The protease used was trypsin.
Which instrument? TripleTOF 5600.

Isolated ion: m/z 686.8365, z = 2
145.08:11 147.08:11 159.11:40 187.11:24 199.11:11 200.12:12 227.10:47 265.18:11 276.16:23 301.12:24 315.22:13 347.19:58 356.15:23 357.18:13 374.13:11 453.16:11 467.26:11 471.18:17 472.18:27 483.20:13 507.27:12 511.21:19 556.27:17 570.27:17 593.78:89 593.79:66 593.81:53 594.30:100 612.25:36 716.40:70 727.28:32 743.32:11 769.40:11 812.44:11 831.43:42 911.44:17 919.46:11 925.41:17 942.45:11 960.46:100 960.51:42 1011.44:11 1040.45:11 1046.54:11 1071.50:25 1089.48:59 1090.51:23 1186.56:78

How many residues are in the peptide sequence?
The peptide has 13 residues.

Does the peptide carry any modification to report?
No.

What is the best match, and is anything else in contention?
SVPEEDGQALAEK
Confidence in the match: near certain, 99%
Close rivals: -

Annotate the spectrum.
276.16: y2
347.19: y3
716.40: y7
831.43: y8
960.46: y9
1089.48: y10
1186.56: y11
593.78: y11^2+
187.11: b2
942.45: y9-18
1071.50: y10-18
159.11: a2
199.11: internal PE-28
227.10: internal PE
356.15: internal PEE

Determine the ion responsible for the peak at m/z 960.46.
m/z 960.46 is y9: the last 9 residues (EDGQALAEK), charge 1+.